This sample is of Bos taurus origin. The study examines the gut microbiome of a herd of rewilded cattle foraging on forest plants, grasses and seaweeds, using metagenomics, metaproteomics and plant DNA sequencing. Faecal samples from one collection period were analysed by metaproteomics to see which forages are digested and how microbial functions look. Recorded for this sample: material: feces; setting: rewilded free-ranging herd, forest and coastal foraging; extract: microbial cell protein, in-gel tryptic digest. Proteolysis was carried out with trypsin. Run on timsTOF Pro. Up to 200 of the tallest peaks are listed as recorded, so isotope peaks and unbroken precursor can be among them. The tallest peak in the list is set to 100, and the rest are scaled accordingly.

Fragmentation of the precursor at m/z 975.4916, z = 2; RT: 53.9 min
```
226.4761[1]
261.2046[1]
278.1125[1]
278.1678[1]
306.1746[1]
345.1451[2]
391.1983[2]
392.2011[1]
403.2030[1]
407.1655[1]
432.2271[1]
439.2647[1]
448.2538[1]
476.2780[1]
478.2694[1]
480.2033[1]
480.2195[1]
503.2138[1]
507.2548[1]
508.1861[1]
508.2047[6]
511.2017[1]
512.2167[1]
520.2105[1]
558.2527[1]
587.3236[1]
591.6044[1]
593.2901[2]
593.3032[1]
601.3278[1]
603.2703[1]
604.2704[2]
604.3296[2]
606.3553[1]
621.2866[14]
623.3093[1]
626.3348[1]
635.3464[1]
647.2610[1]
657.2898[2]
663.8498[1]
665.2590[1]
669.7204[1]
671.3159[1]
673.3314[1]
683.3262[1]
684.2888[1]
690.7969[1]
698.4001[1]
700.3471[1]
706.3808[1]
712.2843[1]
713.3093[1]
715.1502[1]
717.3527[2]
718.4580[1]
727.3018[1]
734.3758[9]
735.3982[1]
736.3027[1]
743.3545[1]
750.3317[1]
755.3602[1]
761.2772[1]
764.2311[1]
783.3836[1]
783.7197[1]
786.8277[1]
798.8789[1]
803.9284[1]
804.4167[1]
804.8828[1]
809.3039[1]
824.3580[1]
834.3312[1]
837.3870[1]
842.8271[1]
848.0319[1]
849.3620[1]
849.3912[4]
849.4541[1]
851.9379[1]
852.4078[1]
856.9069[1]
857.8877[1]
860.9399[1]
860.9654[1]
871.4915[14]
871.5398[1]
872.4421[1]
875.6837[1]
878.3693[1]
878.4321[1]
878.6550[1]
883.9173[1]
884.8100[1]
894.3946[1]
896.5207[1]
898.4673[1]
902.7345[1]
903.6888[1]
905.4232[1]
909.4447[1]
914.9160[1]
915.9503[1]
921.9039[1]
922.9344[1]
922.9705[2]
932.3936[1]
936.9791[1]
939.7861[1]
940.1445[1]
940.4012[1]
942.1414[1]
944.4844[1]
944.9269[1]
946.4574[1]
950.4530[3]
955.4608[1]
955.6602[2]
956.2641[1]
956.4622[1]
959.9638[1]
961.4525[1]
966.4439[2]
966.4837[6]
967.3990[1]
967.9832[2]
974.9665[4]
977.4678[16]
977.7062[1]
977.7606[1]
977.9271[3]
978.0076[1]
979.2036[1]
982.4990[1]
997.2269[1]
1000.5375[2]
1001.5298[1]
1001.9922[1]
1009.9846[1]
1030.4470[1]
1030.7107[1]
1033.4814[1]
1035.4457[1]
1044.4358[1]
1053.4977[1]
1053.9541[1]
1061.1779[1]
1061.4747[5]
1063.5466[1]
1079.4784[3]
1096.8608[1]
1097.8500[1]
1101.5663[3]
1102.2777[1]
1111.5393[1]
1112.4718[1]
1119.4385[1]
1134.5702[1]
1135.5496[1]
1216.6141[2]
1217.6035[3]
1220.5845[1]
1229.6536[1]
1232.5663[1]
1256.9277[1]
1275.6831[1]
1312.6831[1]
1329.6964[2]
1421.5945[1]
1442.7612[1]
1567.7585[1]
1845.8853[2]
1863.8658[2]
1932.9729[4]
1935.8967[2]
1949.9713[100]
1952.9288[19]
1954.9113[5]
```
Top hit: TENYILDTEPGLQESLK (confidence 99%)
Modified residues: none
Chemical formula: C85H136N20O32
Explained intensity: 55%
Cleavages seen: 9 of 16
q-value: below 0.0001
From protein: Transmembrane and immunoglobulin domain-containing protein 1 (TMIGD1, Q3T113)
Residues the ladder does not order: T1-N3, P10-L12, E14-K17
Fragment ions: 345.1451: b3 | 391.1983: int. NYI | 392.2011: int. NYI 13C | 476.2780: y4 | 508.2047: b4 | 603.2703: b5-H2O | 604.2704: b5-NH3 | 604.3296: y5 | 621.2866: b5 | 706.3808: a6 | 717.3527: b6-NH3 | 734.3758: b6 | 849.3912: b7 | 851.9379: y15-NH3 2+ | 871.4915: y8 | 915.9503: y16-H2O 2+ | 950.4530: b8 | 966.4837: precursor-H2O 2+ | 1000.5375: y9 | 1061.4747: b9-H2O | 1079.4784: b9 | 1101.5663: y10 | 1216.6141: y11 | 1312.6831: y12-NH3 | 1329.6964: y12 | 1442.7612: y13 | 1949.9713: precursor